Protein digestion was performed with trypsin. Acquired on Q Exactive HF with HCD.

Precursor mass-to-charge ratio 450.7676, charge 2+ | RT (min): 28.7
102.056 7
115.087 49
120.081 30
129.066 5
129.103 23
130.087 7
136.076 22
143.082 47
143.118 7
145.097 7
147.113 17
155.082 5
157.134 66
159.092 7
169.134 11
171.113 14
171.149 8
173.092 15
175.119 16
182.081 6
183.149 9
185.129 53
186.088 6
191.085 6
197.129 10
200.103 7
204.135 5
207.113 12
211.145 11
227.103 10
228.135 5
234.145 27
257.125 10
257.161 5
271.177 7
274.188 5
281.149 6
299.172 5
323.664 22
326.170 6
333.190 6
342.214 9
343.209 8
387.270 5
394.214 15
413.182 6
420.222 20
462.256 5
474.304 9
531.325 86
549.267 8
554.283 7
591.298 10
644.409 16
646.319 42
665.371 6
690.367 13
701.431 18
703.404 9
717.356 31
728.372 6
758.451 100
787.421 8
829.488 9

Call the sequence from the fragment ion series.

The neutral mass calculated from the precursor m/z 450.7676 and charge 2+ is 899.521 Da.

Series: y; read from: C-terminus; start: water plus a proton (19.018):
y1 175.119: +156.101 = R
y2 274.188: +99.069 = V
y3 387.270: +113.082 = L/I
y4 474.304: +87.034 = S
y5 531.325: +57.021 = G
y6 644.409: +113.084 = L/I
y7 701.431: +57.022 = G
y8 758.451: +57.020 = G
y9 829.488: +71.037 = A
Intact peptide (MH+) less the final y ion: 71.04 = A

With a proton (1.007) as the starting point, the b ladder from the N-terminus reads:
b2 143.082: +142.075 = a mass that would fit A + A
b3 200.103: +57.021 = G
b4 257.125: +57.022 = G

Peptide matched to the spectrum: AAGGLGSIVR, computed mass 899.519 Da. The ladders do not distinguish L from I.

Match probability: 99%
Fragment assignments: 115.087 [a2+], 143.082 [b2+], 175.119 [y1+], 186.088 [internal AGG], 200.103 [b3+], 228.135 [internal GGL], 257.125 [b4+], 257.161 [y2-NH3+], 274.188 [y2+], 299.172 [internal AGGL], 342.214 [y7-H2O++], 387.270 [y3+], 474.304 [y4+], 531.325 [y5+], 644.409 [y6+], 701.431 [y7+], 758.451 [y8+], 829.488 [y9+]